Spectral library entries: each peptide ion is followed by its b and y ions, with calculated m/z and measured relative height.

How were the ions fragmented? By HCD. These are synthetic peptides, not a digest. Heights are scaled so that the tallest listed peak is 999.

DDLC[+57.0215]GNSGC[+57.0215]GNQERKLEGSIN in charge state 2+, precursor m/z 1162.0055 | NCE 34
• 1344.69/142 y12
• 1287.67/55 y11
• 1173.62/115 y10
• 1104.49/107 y20++
• 1095.98/290 b20++
• 1046.98/283 y19++
• 1045.56/172 y9
• 1039.44/179 b19++
• 995.92/104 b18++
• 990.44/253 y18++
• 967.41/489 b17++
• 916.52/334 y8
• 910.42/334 y17++
• 902.89/361 b16++
• 881.91/106 y16++
• 846.35/50 b15++
• 824.89/176 y15++
• 819.29/92 b8
• 781.37/95 y14++
• 762.27/304 b7
• 760.42/157 y7
• 752.86/43 y13++
• 675.24/184 b6
• 672.85/32 y12++
• 632.33/96 y6
• 561.20/169 b5
• 519.24/122 y5
• 504.18/321 b4
• 390.20/81 y4
• 344.15/999 b3
• 246.14/239 y2
• 231.06/491 b2
• 133.06/198 y1

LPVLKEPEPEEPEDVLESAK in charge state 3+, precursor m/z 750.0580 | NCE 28
• 1568.73/52 y14
• 1342.64/102 y12
• 1261.67/154 b11
• 1245.58/62 y11
• 1132.62/70 b10
• 1116.54/166 y10
• 1068.04/114 y19++
• 1051.53/42 b19++
• 1019.51/222 y18++
• 987.50/950 y9
• 969.98/157 y17++
• 913.44/90 y16++
• 906.53/353 b8
• 890.45/105 y8
• 849.39/19 y15++
• 801.90/26 b14++
• 784.87/58 y14++
• 761.40/101 y7
• 744.39/95 b13++
• 680.43/122 b6
• 671.82/611 y12++
• 646.38/82 y6
• 631.34/284 b11++
• 566.82/175 b10++
• 558.77/24 y10++
• 551.39/55 b5
• 547.31/125 y5
• 502.29/41 b9++
• 494.25/999 y9++
• 453.77/94 b8++
• 434.22/82 y4
• 423.30/68 b4
• 389.25/12 b7++
• 310.21/173 b3
• 305.18/83 y3
• 218.15/21 y2
• 211.14/198 b2
• 147.11/44 y1

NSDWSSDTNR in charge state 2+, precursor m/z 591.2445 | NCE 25
• 1067.44/48 y9
• 980.41/496 y8
• 893.33/2 b8
• 865.38/537 y7
• 792.28/8 b7
• 679.30/999 y6
• 677.25/6 b6
• 592.27/446 y5
• 590.22/62 b5
• 534.22/52 y9++
• 505.24/113 y4
• 503.19/138 b4
• 490.71/21 y8++
• 433.19/88 y7++
• 390.21/95 y3
• 317.11/336 b3
• 289.16/30 y2
• 202.08/575 b2
• 175.12/27 y1

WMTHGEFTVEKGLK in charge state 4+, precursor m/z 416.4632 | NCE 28
• 1107.60/48 y10
• 990.41/20 b8
• 921.54/57 y8
• 889.37/18 b7
• 774.47/153 y7
• 742.30/23 b6
• 673.42/309 y6
• 622.84/473 y11++
• 574.36/797 y5
• 554.31/384 y10++
• 525.80/20 y9++
• 506.25/96 b13+++
• 495.71/17 b8++
• 492.92/999 y13+++
• 461.27/192 y8++
• 449.24/351 y12+++
• 445.31/361 y4
• 415.56/449 y11+++
• 387.74/130 y7++
• 337.22/121 y6++
• 317.22/449 y3
• 287.68/62 y5++
• 260.20/76 y2
• 223.16/67 y4++
• 159.11/22 y3++
• 147.11/358 y1

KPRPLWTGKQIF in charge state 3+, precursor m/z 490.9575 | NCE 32
• 1089.61/45 y9
• 936.54/463 b8
• 879.52/66 b7
• 778.47/108 b6
• 693.39/175 y6
• 671.89/999 y11++
• 653.39/178 b11++
• 596.85/747 b10++
• 592.39/172 b5
• 535.32/45 y4
• 468.77/286 b8++
• 440.26/121 b7++
• 407.23/60 y3
• 389.74/146 b6++
• 382.26/81 b3
• 347.20/15 y6++
• 296.70/52 b5++
• 279.17/259 y2
• 226.15/26 b2
• 166.09/678 y1